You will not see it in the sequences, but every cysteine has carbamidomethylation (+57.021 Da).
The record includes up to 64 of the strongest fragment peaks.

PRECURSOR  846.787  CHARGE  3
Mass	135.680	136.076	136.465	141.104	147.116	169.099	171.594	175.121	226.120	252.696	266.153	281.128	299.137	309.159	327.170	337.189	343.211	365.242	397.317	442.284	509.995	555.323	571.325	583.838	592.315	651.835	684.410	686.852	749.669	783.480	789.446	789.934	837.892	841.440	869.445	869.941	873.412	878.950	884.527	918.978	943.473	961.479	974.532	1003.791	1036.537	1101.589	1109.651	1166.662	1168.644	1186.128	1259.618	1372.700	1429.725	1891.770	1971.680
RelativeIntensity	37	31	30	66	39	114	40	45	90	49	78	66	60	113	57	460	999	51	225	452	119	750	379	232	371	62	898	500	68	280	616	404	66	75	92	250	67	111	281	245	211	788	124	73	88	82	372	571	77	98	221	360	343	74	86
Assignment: APPAPSAPNSAPSNLGPQTVLEVPAR - 99%
Formula: C111H180N32O36; Monoisotopic mass: 2537.3238 Da; Share of listed intensity explained: 75%; Bond coverage: 15 of 25; Order not shown by the fragments: A1-P2, P5-A7, P8-A11, P12-N14, P17-Q18, P24-A25
What each peak is:
141.104: a(2)
169.099: b(2)
175.121: y(1)
226.120: int PQ
266.153: b(3)
281.128: int PNS-H2O
299.137: int PNS
309.159: int PQT-H2O
327.170: int PQT
337.189: b(4)
343.211: y(3)
442.284: y(4)
555.323: y(10)++
571.325: y(5)
583.838: y(11)++
592.315: b(7)
684.410: y(6)
783.480: y(7)
789.446: y(15)++
873.412: b(10)-NH3
884.527: y(8)
943.473: b(11)-H2O
961.479: b(11)
1101.589: y(22)++
1109.651: y(10)
1166.662: y(11)
1259.618: b(14)
1372.700: b(15)
1429.725: b(16)

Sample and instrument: The biological material was derived from Homo sapiens. Precursor fragmentation: HCD.